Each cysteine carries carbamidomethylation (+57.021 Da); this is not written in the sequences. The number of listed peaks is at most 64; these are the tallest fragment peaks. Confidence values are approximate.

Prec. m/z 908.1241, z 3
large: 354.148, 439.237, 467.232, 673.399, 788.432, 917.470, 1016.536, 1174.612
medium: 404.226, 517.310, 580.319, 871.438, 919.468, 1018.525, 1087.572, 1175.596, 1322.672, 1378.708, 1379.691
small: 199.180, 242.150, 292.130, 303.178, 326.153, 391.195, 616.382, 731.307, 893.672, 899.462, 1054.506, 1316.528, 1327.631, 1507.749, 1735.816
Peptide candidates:
1. CPLLIQYVNNEGFSAVEDGVLTQR 0.99
Molecular formula: C119H188N32O39S
Calculated monoisotopic mass: 2721.3432 Da
Error: +2.7 ppm
Share of listed intensity explained: 57%
Bonds covered: 13 of 23
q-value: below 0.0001
Source protein: Structure-specific endonuclease subunit SLX4 (SLX4, Q8IY92)
Observed mass: 2721.350 Da
Peak labels:
y8 917.470
y9 1016.536
y6 673.399
y7 788.432
y11 1174.612
y4 517.310
y3 404.226
y10 1087.572
b7-NH3 871.438
y13 1378.708
y14 1507.749
y8-H2O 899.462
b11-NH3 1327.631
y5 616.382
int QY 292.130
y16 1735.816
y2 303.178
y19-H2O++ 1054.506
int QYV 391.195
int IQ 242.150

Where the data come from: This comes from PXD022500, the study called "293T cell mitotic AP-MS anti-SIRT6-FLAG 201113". Biological source: Homo sapiens. Proteins were digested with trypsin. Fragmentation was carried out by HCD, with Q Exactive HF as the instrument.